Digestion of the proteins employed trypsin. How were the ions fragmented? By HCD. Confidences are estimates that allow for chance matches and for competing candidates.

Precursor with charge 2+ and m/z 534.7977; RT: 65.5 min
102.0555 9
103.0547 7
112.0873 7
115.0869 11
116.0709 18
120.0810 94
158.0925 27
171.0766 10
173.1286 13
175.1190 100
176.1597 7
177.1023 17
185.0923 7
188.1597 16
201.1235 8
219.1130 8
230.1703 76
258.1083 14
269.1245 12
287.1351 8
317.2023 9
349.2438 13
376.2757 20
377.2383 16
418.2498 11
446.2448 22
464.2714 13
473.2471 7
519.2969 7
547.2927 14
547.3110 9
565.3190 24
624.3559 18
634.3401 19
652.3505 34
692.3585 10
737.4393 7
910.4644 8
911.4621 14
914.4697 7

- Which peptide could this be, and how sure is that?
  (+229.16)-FSTSIER (good)

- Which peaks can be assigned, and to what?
  175.1190 = y1, 120.0810 = imm. F, 230.1703 = cleaved tag, 652.3505 = b4, 158.0925 = y1-NH3, 565.3190 = b3, 634.3401 = b4-H2O, 624.3559 = a4, 377.2383 = b1, 464.2714 = b2, 173.1286 = SI-CO internal, 349.2438 = a1, 692.3585 = y6, 102.0555 = imm. E, 547.3110 = b3-H2O, 287.1351 = y2-NH3, 201.1235 = SI internal, 112.0873 = imm. R-NH3

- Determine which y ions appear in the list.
  y1 and y6.

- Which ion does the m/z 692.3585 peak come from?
  The ion y6 accounts for m/z 692.3585: the last 6 residues (STSIER), charge 1+.